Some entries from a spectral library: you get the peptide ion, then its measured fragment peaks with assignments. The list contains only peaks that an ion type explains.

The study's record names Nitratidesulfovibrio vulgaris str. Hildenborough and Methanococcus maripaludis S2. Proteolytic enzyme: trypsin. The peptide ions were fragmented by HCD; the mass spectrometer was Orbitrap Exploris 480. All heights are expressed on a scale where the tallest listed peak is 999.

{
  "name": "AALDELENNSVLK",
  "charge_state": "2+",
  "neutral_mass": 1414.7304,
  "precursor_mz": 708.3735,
  "peak_list": [[115.087,180,"a2"],[129.103,112,"y1-H2O"],[130.087,90,"y1-NH3"],[143.082,279,"b2"],[147.113,233,"y1"],[256.166,156,"b3"],[260.199,164,"y2"],[300.158,109,"int(ALD)"],[358.164,206,"int(LDE)"],[371.194,176,"b4"],[429.200,69,"int(ALDE)"],[446.299,144,"y4"],[482.225,76,"b5-H2O"],[500.237,135,"b5"],[560.343,100,"y5"],[613.322,58,"b6"],[674.383,374,"y6"],[803.427,760,"y7"],[856.406,67,"b8"],[916.510,631,"y8"],[1027.545,133,"y9-H2O"],[1045.555,477,"y9"],[1142.564,113,"y10-H2O"],[1160.582,999,"y10"],[1273.670,146,"y11"]]
}
Est. probability: 0.99

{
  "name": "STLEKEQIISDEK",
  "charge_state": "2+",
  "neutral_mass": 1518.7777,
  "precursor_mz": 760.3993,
  "peak_list": [[129.102,606,"y1-H2O"],[130.087,130,"y1-NH3"],[147.113,348,"y1"],[161.092,127,"a2"],[171.077,55,"b2-H2O"],[189.087,294,"b2"],[215.140,56,"int(TL)"],[243.134,161,"int(LE)"],[258.145,504,"y2-H2O"],[276.156,715,"y2"],[284.161,572,"b3-H2O"],[302.171,154,"b3"],[391.183,240,"y3"],[403.221,111,"a4"],[413.205,81,"b4-H2O"],[431.214,293,"b4"],[460.203,90,"y4-H2O"],[478.215,999,"y4"],[499.289,72,"int(KEQI)"],[545.293,303,"y9^2"],[559.306,103,"b5"],[591.298,587,"y5"],[600.812,125,"y10-H2O^2"],[601.306,55,"y10-NH3^2"],[609.814,267,"y10^2"],[666.357,592,"y11^2"],[670.341,151,"b6-H2O"],[688.352,280,"b6"],[704.385,321,"y6"],[707.874,58,"y12-H2O^2"],[716.881,181,"y12^2"],[751.394,630,"parent-H2O^2"],[814.429,137,"y7-H2O"],[815.419,146,"y7-NH3"],[816.411,341,"b7"],[832.443,360,"y7"],[901.499,73,"a8"],[911.490,76,"b8-H2O"],[929.499,448,"b8"],[943.474,196,"y8-H2O"],[961.486,984,"y8"],[1042.579,325,"b9"],[1089.580,823,"y9"],[1129.613,61,"b10"],[1200.620,92,"y10-H2O"],[1218.624,552,"y10"],[1226.630,74,"b11-H2O"],[1244.637,349,"b11"],[1331.707,210,"y11"],[1373.691,103,"b12"]]
}
Est. probability: 0.99